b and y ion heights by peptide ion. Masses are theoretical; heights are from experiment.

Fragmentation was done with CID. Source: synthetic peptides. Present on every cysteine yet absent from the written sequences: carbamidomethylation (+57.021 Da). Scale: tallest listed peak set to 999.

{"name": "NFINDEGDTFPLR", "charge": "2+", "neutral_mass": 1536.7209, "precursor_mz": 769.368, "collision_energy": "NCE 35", "m_z": [262.119, 288.203, 375.203, 385.256, 489.246, 525.249, 532.324, 582.270, 604.273, 633.372, 638.812, 712.346, 733.315, 748.399, 790.337, 805.420, 905.364, 934.463, 1006.411, 1049.490, 1153.480, 1163.533, 1250.532, 1276.617, 1363.616], "y": [40, 20, 80, 999, 50, 30, 450, 30, 200, 460, 50, 170, 200, 190, 40, 749, 170, 440, 140, 350, 300, 410, 20, 20, 90], "ion": ["b2", "y2", "b3", "y3", "b4", "y9++", "y4", "y10++", "b5", "y5", "y11++", "y12++", "b6", "y6", "b7", "y7", "b8", "y8", "b9", "y9", "b10", "y10", "b11", "y11", "b12"]}

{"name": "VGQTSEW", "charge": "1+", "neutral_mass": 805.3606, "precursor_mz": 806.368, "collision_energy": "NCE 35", "m_z": [285.156, 386.203, 421.172, 473.235, 522.219, 602.278, 650.278, 707.299], "y": [78, 169, 65, 143, 156, 999, 104, 52], "ion": ["b3", "b4", "y3", "b5", "y4", "b6", "y5", "y6"]}

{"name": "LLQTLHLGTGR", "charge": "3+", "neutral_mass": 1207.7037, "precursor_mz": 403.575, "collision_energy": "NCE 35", "m_z": [227.175, 320.680, 353.716, 355.234, 377.222, 390.210, 427.746, 491.775, 503.294, 548.317], "y": [170, 30, 20, 30, 30, 30, 190, 999, 20, 250], "ion": ["b2", "y6++", "b6++", "b3", "y7++", "y4", "y8++", "y9++", "y5", "y10++"]}

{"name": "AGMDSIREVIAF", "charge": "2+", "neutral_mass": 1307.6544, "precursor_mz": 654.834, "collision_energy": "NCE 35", "m_z": [237.123, 350.207, 375.133, 424.255, 430.700, 462.165, 480.234, 525.285, 536.776, 572.295, 575.249, 578.318, 590.805, 619.316, 731.350, 734.420, 847.504, 860.393, 934.536, 959.461, 1049.563, 1072.546, 1143.583], "y": [180, 80, 30, 20, 10, 20, 210, 40, 579, 999, 70, 30, 110, 100, 40, 60, 20, 50, 30, 420, 30, 689, 70], "ion": ["y2", "y3", "b4", "y7++", "b8++", "b5", "b9++", "y9++", "b10++", "b11++", "b6", "y5", "y10++", "y11++", "b7", "y6", "y7", "b8", "y8", "b9", "y9", "b10", "b11"]}

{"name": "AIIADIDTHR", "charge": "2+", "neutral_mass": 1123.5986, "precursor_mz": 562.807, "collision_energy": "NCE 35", "m_z": [175.119, 185.128, 298.213, 312.178, 321.172, 369.250, 378.685, 413.226, 414.204, 470.746, 475.751, 484.277, 527.288, 528.253, 597.361, 641.337, 712.388, 756.363, 813.435, 827.401, 940.485, 950.494], "y": [10, 80, 120, 70, 10, 50, 40, 130, 120, 999, 30, 130, 90, 230, 30, 190, 30, 330, 10, 430, 240, 30], "ion": ["y1", "b2", "b3", "y2", "y5++", "b4", "y6++", "y3", "y7++", "y8++", "b9++", "b5", "y9++", "y4", "b6", "y5", "b7", "y6", "b8", "y7", "y8", "b9"]}

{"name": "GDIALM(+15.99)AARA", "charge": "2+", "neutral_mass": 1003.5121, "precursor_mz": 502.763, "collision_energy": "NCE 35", "m_z": [246.156, 286.140, 317.193, 324.679, 357.177, 360.197, 388.230, 416.739, 458.239, 470.261, 474.253, 535.266, 617.296, 648.350, 688.333, 719.387, 759.371], "y": [160, 70, 80, 10, 100, 30, 110, 100, 999, 190, 50, 200, 90, 170, 60, 150, 190], "ion": ["y2", "b3", "y3", "y6++", "b4", "y7++", "y4", "y8++", "b9++", "b5", "y9++", "y5", "b6", "y6", "b7", "y7", "b8"]}

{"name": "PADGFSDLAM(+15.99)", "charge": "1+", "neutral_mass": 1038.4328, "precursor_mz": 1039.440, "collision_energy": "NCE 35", "m_z": [341.146, 350.174, 465.201, 488.214, 552.233, 575.246, 690.273, 699.302, 756.323, 803.357, 871.350, 874.394, 942.387], "y": [40, 30, 30, 150, 60, 160, 669, 40, 90, 589, 60, 999, 20], "ion": ["b4", "y3", "y4", "b5", "y5", "b6", "b7", "y6", "y7", "b8", "y8", "b9", "y9"]}

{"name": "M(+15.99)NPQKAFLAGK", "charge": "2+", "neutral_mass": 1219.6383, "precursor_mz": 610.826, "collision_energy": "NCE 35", "m_z": [204.134, 262.086, 275.171, 388.255, 480.287, 487.197, 509.263, 535.324, 537.774, 606.361, 686.329, 734.456, 833.397, 862.515, 946.482, 959.567, 1017.519, 1073.610, 1074.540], "y": [111, 178, 178, 155, 799, 67, 44, 178, 89, 44, 89, 133, 111, 44, 133, 999, 200, 67, 133], "ion": ["y2", "b2", "y3", "y4", "y9++", "b4", "b9++", "y5", "b10++", "y6", "b6", "y7", "b7", "y8", "b8", "y9", "b9", "y10", "b10"]}

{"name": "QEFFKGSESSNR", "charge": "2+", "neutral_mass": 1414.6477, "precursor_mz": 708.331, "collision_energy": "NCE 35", "m_z": [405.177, 463.226, 506.246, 579.781, 679.301, 680.340, 736.322, 737.362, 864.417, 1011.485, 1158.554], "y": [67, 200, 67, 400, 133, 67, 999, 266, 333, 200, 133], "ion": ["b3", "y4", "y9++", "y10++", "y6", "b5", "y7", "b6", "y8", "y9", "y10"]}

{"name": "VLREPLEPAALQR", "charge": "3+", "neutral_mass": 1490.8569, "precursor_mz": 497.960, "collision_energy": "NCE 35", "m_z": [175.119, 244.153, 303.178, 328.198, 354.724, 369.261, 392.719, 416.262, 419.245, 467.771, 487.299, 538.809, 558.336, 595.356, 640.359, 655.389, 659.380, 696.902, 708.440, 784.431, 837.483], "y": [20, 10, 40, 999, 60, 20, 40, 70, 410, 60, 110, 60, 60, 40, 40, 400, 50, 10, 70, 30, 370], "ion": ["y1", "y4++", "y2", "y6++", "b6++", "b3", "y7++", "y3", "b7++", "b8++", "y4", "b10++", "y5", "b5", "y11++", "y6", "b12++", "y12++", "b6", "y7", "b7"]}

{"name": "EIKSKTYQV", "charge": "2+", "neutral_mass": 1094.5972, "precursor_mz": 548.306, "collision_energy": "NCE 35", "m_z": [243.134, 246.145, 371.229, 409.208, 425.737, 427.243, 458.261, 483.785, 489.766, 510.256, 586.356, 638.351, 687.404, 725.383, 850.467, 853.478, 978.525], "y": [40, 90, 20, 80, 20, 470, 130, 999, 539, 50, 40, 110, 10, 529, 50, 260, 20], "ion": ["b2", "y2", "b3", "y3", "b7++", "y7++", "b4", "y8++", "b8++", "y4", "b5", "y5", "b6", "y6", "b7", "y7", "b8"]}

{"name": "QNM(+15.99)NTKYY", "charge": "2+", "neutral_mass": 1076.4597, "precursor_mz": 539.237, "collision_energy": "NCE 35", "m_z": [182.081, 345.145, 418.186, 448.700, 473.239, 475.208, 504.187, 574.287, 605.235, 688.330, 733.330, 835.365, 896.393], "y": [473, 999, 105, 841, 421, 53, 53, 158, 105, 210, 473, 105, 158], "ion": ["y1", "y2", "y6++", "b7++", "y3", "y7++", "b4", "y4", "b5", "y5", "b6", "y6", "b7"]}